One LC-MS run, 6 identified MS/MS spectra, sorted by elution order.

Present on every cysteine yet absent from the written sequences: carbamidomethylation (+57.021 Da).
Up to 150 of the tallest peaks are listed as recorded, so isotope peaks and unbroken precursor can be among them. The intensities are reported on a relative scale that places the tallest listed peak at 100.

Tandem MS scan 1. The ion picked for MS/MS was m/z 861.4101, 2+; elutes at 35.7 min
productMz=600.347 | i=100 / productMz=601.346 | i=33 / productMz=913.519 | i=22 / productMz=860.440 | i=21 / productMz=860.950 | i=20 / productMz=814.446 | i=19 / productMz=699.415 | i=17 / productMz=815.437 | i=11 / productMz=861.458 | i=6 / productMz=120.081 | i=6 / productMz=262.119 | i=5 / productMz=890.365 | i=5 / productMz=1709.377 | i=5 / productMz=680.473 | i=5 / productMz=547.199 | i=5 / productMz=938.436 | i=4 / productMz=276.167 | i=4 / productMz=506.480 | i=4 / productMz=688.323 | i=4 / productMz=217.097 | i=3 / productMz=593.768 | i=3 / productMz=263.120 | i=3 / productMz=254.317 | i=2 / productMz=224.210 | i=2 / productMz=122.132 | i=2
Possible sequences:
* FNSDTNEVDVPLNTR with an M+1 precursor (prob. 0.90)
Explained intensity: 68%; Protein: Bone morphogenetic protein receptor type-1A (BMPR1A, P36894); Observed mass: 1720.806 Da (M+1 peak)
Labelled peaks: immonium F at 120.08 | b2 at 262.12 | y2 at 276.17 | y5 at 600.35 | y5 13C at 601.35 | y6 at 699.42 | y7 at 814.45 | b8-NH3 at 890.37 | y8 at 913.52

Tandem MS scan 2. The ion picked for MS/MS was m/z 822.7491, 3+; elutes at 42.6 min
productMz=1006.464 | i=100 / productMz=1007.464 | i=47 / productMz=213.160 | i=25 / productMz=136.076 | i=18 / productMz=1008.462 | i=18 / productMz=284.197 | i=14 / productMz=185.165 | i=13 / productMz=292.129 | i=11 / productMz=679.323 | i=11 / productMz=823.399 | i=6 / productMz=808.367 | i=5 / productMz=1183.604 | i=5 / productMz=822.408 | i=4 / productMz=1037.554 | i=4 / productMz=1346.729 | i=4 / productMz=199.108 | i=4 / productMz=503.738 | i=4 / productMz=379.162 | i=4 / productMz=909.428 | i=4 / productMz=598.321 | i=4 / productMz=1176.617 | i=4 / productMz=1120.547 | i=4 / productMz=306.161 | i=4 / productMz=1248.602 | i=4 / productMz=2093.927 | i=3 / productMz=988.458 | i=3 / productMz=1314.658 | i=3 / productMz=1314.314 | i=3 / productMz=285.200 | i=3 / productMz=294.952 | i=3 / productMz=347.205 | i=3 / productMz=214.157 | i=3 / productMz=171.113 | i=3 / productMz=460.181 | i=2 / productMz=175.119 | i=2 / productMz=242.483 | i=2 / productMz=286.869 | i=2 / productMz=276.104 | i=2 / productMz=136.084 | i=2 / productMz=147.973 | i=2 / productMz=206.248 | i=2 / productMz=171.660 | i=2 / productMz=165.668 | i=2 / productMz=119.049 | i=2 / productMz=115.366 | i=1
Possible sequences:
* VLAPASTLQSSYQIPTENSMTAR with an M+1 precursor (prob. 0.90)
Explained intensity: 82%; Protein: Desmoglein-2 (DSG2, Q14126); Observed mass: 2465.225 Da (M+1 peak)
Labelled peaks: immonium Y at 136.08 | int(PT-CO) at 171.11 | y1 at 175.12 | a2 at 185.17 | int(PT) at 199.11 | b2 at 213.16 | b3 at 284.20 | b3 13C at 285.20 | int(YQ) at 292.13 | y3 at 347.21 | int(SYQ) at 379.16 | y9++ at 503.74 | int(PASTLQ) at 598.32 | y6 at 679.32 | y7 at 808.37 | y9-H2O at 988.46 | y9 at 1006.46 | y9 13C at 1007.46 | y9 13C2 at 1008.46 | b11-H2O at 1037.55 | y22++ at 1183.60

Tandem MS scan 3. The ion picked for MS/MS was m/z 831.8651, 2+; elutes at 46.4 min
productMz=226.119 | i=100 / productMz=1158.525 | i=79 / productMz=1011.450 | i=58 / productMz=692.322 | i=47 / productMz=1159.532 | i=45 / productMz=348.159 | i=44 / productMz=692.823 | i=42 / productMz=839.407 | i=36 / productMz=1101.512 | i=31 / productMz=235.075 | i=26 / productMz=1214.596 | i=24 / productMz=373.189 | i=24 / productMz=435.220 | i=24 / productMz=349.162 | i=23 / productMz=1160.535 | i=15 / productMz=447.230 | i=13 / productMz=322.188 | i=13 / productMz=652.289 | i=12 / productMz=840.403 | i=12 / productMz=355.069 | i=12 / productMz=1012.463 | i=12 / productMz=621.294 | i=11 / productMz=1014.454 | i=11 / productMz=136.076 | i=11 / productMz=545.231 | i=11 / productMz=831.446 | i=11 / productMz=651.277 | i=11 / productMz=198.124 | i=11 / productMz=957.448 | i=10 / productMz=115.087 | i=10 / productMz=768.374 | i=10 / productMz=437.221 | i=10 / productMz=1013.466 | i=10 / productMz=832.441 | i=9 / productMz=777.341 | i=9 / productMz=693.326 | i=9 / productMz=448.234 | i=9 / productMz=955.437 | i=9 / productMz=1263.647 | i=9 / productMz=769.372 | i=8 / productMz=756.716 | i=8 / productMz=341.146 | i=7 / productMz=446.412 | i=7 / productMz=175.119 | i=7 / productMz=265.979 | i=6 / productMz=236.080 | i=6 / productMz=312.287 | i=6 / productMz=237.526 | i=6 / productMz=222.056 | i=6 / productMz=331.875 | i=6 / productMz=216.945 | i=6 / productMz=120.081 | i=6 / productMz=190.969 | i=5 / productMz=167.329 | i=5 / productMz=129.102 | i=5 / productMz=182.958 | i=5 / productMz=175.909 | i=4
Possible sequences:
* YDPQFGDAFWNSSK with an M+1 precursor (prob. 0.90)
Explained intensity: 65%; Protein: Glycerol-3-phosphate acyltransferase 4 (GPAT4, Q86UL3); Observed mass: 1661.716 Da (M+1 peak)
Labelled peaks: immonium F at 120.08 | y1-H2O at 129.10 | immonium Y at 136.08 | int(PQ-CO) at 198.12 | int(PQ) at 226.12 | int(DPQ) at 341.15 | a3 at 348.16 | a3 13C at 349.16 | int(PQF) at 373.19 | y4 at 435.22 | y5 at 621.29 | b5 at 651.28 | y12++ at 692.32 | y12++ 13C at 692.82 | y12++ 13C2 at 693.33 | y6 at 768.37 | y6 13C at 769.37 | y7 at 839.41 | y7 13C at 840.40 | y9 at 1011.45 | y10 at 1158.53 | y10 13C at 1159.53 | y10 13C2 at 1160.54

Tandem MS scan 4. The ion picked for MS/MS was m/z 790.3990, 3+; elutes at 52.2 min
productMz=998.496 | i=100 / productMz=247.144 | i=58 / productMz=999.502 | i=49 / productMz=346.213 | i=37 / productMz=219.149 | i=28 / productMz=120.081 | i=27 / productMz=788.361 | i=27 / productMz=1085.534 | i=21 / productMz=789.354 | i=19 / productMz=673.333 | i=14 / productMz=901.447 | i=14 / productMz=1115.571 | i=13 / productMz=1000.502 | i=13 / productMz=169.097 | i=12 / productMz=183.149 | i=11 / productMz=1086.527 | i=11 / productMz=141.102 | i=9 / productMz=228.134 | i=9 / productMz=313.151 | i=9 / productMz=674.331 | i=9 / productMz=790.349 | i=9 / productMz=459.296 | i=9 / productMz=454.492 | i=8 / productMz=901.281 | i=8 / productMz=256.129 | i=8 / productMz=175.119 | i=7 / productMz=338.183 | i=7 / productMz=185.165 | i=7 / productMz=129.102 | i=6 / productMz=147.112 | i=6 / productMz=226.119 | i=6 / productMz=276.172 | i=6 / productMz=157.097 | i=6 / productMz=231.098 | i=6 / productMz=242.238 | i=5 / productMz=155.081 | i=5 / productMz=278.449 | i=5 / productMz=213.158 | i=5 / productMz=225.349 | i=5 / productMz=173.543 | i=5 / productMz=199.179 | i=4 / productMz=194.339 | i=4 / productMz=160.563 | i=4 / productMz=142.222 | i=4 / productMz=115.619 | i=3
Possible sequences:
* FVVIQNEDLGPASPLDSTFYR with an M+1 precursor (prob. 0.90)
Explained intensity: 78%; Protein: Receptor tyrosine-protein kinase erbB-2 (ERBB2, P04626); Observed mass: 2368.175 Da (M+1 peak)
Labelled peaks: immonium F at 120.08 | int(PA-CO) at 141.10 | int(GP) at 155.08 | int(PA) at 169.10 | y1 at 175.12 | int(VI-CO) at 185.17 | int(VI) at 213.16 | a2 at 219.15 | int(GPA) at 226.12 | b2 at 247.14 | int(PAS) at 256.13 | int(GPAS) at 313.15 | y2 at 338.18 | b3 at 346.21 | b4 at 459.30 | y5 at 673.33 | y5 13C at 674.33 | y6 at 788.36 | y7 at 901.45 | y8 at 998.50 | y8 13C at 999.50 | y8 13C2 at 1000.50 | y9 at 1085.53 | b10 at 1115.57

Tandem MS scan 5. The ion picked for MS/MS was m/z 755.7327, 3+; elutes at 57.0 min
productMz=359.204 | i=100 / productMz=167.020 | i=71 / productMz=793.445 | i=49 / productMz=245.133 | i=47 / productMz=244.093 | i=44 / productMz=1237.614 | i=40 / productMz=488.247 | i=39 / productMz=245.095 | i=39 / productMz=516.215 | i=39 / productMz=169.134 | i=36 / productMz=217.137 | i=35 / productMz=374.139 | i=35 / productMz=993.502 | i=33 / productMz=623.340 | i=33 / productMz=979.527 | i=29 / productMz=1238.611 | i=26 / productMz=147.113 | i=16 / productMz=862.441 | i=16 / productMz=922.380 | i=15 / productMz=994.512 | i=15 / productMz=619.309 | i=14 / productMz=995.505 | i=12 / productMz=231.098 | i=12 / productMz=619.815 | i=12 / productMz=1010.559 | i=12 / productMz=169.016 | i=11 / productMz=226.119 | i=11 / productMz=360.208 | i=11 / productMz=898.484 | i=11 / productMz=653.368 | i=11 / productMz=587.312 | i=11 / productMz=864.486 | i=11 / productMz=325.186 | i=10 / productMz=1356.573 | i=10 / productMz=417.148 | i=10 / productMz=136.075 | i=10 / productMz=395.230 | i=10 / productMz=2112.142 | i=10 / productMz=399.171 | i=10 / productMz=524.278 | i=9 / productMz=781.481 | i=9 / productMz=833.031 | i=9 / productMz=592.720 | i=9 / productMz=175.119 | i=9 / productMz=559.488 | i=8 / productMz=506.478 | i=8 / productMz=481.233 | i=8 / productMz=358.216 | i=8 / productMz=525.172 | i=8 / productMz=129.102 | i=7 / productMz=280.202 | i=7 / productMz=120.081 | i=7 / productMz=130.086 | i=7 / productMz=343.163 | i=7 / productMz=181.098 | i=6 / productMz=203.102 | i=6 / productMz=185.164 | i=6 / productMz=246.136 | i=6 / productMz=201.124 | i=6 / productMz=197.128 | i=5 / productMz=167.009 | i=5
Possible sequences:
* LMISAGQLTLPM[Oxidation]EAGLVEFTK (prob. 0.90)
Explained intensity: 36%; Protein: Lysophosphatidylcholine acyltransferase 2 (LPCAT2, Q7L5N7); Observed mass: 2264.176 Da
Labelled peaks: immonium F at 120.08 | y1-H2O at 129.10 | y1-NH3 at 130.09 | y1 at 147.11 | a2 at 217.14 | b2 at 245.13 | b2 13C at 246.14 | b3 at 358.22 | int(PM[Oxidation]E) at 374.14 | y3 at 395.23 | y4 at 524.28 | y11-CH4SO++ at 587.31 | y11++ at 619.31 | y11++ 13C at 619.82 | y5 at 623.34 | y7 at 793.45 | y8 at 864.49 | b9-NH3 at 898.48 | b10-H2O at 1010.56 | y11 at 1237.61 | y11 13C at 1238.61

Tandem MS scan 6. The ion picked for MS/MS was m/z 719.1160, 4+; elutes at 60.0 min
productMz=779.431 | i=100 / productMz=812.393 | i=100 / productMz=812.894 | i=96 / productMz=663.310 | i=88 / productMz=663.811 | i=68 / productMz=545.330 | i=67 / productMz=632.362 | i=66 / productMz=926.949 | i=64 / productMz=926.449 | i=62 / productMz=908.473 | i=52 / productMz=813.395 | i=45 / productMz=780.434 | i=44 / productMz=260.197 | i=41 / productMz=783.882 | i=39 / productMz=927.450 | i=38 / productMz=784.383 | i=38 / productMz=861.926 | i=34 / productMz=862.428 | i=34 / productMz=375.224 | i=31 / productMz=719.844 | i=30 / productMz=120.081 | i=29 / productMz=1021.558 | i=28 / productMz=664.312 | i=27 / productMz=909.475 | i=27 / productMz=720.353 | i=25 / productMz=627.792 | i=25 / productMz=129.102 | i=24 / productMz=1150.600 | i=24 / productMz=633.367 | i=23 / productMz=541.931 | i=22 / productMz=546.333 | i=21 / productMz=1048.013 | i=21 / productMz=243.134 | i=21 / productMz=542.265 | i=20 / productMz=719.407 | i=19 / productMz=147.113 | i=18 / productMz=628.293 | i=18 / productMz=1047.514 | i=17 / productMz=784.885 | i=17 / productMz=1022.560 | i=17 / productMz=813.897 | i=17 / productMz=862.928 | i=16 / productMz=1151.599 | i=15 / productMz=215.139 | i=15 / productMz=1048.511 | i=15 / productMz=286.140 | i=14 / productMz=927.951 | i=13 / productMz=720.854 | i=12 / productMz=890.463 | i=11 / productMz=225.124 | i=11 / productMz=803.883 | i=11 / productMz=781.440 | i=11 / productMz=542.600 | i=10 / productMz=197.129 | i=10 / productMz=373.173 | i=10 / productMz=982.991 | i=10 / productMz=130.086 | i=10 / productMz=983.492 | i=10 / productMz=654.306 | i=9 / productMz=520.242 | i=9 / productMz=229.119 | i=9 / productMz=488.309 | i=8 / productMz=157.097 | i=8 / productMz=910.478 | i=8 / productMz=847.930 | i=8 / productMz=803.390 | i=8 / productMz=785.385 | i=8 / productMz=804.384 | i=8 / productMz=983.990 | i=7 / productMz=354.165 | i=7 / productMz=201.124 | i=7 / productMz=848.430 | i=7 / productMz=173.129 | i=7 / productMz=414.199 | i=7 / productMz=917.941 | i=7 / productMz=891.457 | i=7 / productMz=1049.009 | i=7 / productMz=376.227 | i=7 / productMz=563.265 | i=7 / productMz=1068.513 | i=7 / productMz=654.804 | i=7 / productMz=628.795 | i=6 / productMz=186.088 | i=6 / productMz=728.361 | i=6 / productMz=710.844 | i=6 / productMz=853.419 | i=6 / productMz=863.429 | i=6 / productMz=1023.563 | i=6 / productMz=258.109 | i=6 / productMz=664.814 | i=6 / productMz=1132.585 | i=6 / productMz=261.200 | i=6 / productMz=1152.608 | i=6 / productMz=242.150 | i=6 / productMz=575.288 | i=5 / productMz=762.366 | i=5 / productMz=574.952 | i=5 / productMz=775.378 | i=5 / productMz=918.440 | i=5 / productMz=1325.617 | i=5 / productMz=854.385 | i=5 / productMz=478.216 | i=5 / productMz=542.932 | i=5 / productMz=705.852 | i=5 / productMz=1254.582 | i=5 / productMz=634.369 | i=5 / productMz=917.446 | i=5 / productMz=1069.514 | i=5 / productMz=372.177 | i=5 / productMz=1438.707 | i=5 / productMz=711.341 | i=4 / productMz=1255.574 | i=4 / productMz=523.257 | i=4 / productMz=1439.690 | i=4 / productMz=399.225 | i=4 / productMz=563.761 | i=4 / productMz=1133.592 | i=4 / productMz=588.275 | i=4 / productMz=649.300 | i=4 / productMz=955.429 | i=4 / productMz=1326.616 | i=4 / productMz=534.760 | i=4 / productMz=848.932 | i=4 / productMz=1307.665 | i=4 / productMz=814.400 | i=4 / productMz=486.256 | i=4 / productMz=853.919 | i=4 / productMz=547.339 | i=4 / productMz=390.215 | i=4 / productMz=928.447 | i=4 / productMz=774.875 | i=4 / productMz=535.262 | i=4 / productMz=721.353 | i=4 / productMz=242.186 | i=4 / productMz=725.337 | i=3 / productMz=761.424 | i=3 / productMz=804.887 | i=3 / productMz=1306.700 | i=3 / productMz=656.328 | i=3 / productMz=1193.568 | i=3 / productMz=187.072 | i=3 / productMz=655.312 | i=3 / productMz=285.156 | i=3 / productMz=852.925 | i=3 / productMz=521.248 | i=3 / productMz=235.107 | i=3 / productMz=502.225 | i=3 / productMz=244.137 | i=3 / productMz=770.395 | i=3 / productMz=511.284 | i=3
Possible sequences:
* SISHYHETLGEALQGVELEFSGLDIK with an M+1 precursor (prob. 0.90)
Explained intensity: 92%; Protein: Transmembrane 9 superfamily member 3 (TM9SF3, Q9HD45); Observed mass: 2872.435 Da (M+1 peak)
Labelled peaks: immonium F at 120.08 | y1-H2O at 129.10 | y1-NH3 at 130.09 | y1 at 147.11 | int(GV) at 157.10 | a2 at 173.13 | int(QG) at 186.09 | int(GE) at 187.07 | int(TL-H2O) at 197.13 | b2 at 201.12 | int(TL) at 215.14 | int(EL-H2O) at 225.12 | int(VE) at 229.12 | int(FS) at 235.11 | int(LQ) at 242.15 | y2-H2O at 242.19 | int(EL) at 243.13 | int(EL) 13C at 244.14 | int(GEA) at 258.11 | y2 at 260.20 | y2 13C at 261.20 | int(QGV) at 285.16 | int(GVE) at 286.14 | b6-H2O++ at 354.17 | int(ELE) at 372.18 | int(SGLD) at 373.17 | y3 at 375.22 | y3 13C at 376.23 | y7++ at 390.22 | int(GVEL) at 399.23 | int(QGVE) at 414.20 | b8++ at 478.22 | y4 at 488.31 | y9++ at 511.28 | b9++ at 534.76 | b9++ 13C at 535.26 | b15+++ at 541.93 | b15+++ 13C at 542.27 | b15+++ 13C2 at 542.60 | b15+++ 13C3 at 542.93 | y5 at 545.33 | y5 13C at 546.33 | y5 13C2 at 547.34 | b10++ at 563.27 | b16+++ at 574.95 | b16+++ 13C at 575.29 | b5 at 588.28 | b11++ at 627.79 | b11++ 13C at 628.29 | b11++ 13C2 at 628.80 | y6 at 632.36 | y6 13C at 633.37 | y6 13C2 at 634.37 | b12-H2O++ at 654.31 | b12-H2O++ 13C at 654.80 | b12++ at 663.31 | b12++ 13C at 663.81 | b12++ 13C2 at 664.31 | b12++ 13C3 at 664.81 | b13-H2O++ at 710.84 | b13-H2O++ 13C at 711.34 | b6 at 725.34 | y7-H2O at 761.42 | b14-H2O++ at 774.88 | b14-H2O++ 13C at 775.38 | y7 at 779.43 | y7 13C at 780.43 | y7 13C2 at 781.44 | b14++ at 783.88 | b14++ 13C at 784.38 | b14++ 13C2 at 784.89 | b14++ 13C3 at 785.39 | b15-H2O++ at 803.39 | b15-NH3++ at 803.88 | b15-NH3++ 13C at 804.38 | b15-NH3++ 13C2 at 804.89 | b15++ at 812.39 | b15++ 13C at 812.89 | b15++ 13C2 at 813.40 | b15++ 13C3 at 813.90 | b16-H2O++ at 852.93 | b16-NH3++ at 853.42 | b16-NH3++ 13C at 853.92 | b7 at 854.39 | b16++ at 861.93 | b16++ 13C at 862.43 | b16++ 13C2 at 862.93 | b16++ 13C3 at 863.43 | y8-H2O at 890.46 | y8 at 908.47 | y8 13C at 909.48 | y8 13C2 at 910.48 | b17-H2O++ at 917.45 | b17-NH3++ at 917.94 | b17-NH3++ 13C at 918.44 | b17++ at 926.45 | b17++ 13C at 926.95 | b17++ 13C2 at 927.45 | b17++ 13C3 at 927.95 | b8 at 955.43 | b18++ at 982.99 | b18++ 13C at 983.49 | b18++ 13C2 at 983.99 | y9 at 1021.56 | y9 13C at 1022.56 | y9 13C2 at 1023.56 | b19++ at 1047.51 | b19++ 13C at 1048.01 | b19++ 13C2 at 1048.51 | b19++ 13C3 at 1049.01 | b9 at 1068.51 | b9 13C at 1069.51 | y10-H2O at 1132.59 | y10-H2O 13C at 1133.59 | y10 at 1150.60 | y10 13C at 1151.60 | y10 13C2 at 1152.61 | b11 at 1254.58 | b11 13C at 1255.57 | y12 at 1306.70 | b12 at 1325.62 | b12 13C at 1326.62 | b13 at 1438.71

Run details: organism=Homo sapiens. The digestion used trypsin. Fragment ions were generated by HCD.